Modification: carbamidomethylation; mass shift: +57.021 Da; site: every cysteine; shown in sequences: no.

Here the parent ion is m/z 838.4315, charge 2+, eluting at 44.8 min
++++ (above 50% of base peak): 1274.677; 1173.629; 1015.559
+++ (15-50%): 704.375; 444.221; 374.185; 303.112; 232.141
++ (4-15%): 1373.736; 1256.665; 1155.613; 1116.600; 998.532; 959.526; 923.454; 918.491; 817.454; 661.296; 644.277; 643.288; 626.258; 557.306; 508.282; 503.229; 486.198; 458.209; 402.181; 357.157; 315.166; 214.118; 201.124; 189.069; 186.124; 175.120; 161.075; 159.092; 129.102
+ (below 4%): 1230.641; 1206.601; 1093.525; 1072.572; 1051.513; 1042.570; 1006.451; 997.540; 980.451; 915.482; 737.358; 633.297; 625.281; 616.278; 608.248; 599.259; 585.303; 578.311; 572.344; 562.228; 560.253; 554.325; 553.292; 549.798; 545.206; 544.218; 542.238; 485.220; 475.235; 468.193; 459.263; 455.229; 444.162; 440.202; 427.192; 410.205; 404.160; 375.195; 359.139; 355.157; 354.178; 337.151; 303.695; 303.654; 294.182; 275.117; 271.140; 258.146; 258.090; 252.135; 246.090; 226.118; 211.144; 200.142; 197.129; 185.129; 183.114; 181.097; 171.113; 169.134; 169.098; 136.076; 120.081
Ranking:
#1 GMNVTGTPTIFLPDGR - firm
Monoisotopic mass: 1674.8399 Da; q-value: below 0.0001; Order not shown by the fragments: G1-M2, P8-T9, P13-D14
Matched peaks: y1 = 175.12, y2 = 232.14, y4 = 444.22, y5 = 557.31, y6 = 704.38, y7 = 817.45, y9 = 1015.56, y9(2+) = 508.28, y10 = 1116.60, y11 = 1173.63, y12 = 1274.68, y13 = 1373.74, b2 = 189.07, b3 = 303.11, b4 = 402.18, b5 = 503.23, b6 = 560.25, b7 = 661.30, y4-NH3 = 427.19, y9-H2O = 997.54, y9-NH3 = 998.53, y10-H2O(2+) = 549.80, y11-H2O = 1155.61, y11-H2O(2+) = 578.31, y12-H2O = 1256.67, b5-H2O = 485.22, b5-NH3 = 486.20, b6-H2O = 542.24, b7-H2O = 643.29, b7-NH3 = 644.28, a2 = 161.08, a3 = 275.12, a4 = 374.19, a5 = 475.24, int. VT-H2O = 183.11, int. NV-CO = 186.12, int. VT = 201.12, int. LP = 211.14, int. NV = 214.12, int. MN = 246.09, int. VTG = 258.15, int. NVT = 315.17, int. PTIF = 459.26, int. PTIFL = 572.34, immonium F = 120.08

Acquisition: Source organism: Burkholderia sp. H5.7(2011). Sample conditions: strain: SRS-46; genome: SAMN08567954; material: cells; treatment: untreated (no uranium); dose: 0 µM uranium; time: 1 day; medium: 4 M medium with 0.04% yeast extract. The protease used was trypsin. MS used: Q Exactive.